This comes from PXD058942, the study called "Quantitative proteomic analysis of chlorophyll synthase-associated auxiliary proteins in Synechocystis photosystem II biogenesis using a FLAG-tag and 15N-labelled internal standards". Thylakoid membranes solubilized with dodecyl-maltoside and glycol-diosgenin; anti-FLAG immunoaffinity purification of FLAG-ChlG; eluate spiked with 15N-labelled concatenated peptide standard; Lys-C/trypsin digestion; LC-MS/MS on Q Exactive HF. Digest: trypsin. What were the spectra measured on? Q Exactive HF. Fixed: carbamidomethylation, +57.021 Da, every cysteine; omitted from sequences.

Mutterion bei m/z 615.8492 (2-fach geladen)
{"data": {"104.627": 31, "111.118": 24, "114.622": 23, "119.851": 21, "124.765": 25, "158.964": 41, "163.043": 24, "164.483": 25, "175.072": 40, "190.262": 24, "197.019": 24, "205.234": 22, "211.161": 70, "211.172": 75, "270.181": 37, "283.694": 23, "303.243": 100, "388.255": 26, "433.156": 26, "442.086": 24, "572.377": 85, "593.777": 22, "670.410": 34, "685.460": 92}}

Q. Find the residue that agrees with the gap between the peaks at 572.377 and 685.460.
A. Gap of 113.083 observed, consistent with residue mass 113.084 for leucine or isoleucine (L/I).

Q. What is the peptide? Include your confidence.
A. SSEEIIAILQK, 0.99

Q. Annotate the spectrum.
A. y3 = 388.255 | y5 = 572.377 | y6 = 685.460 | b2 = 175.072 | b4 = 433.156

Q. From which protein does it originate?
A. Protein GrpE (grpE, Q59978), residues 67 to 77.

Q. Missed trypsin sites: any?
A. It has none.

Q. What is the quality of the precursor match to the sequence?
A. Theoretical m/z 615.8506; mass error -2.3 ppm.

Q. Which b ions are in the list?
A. b2 and b4.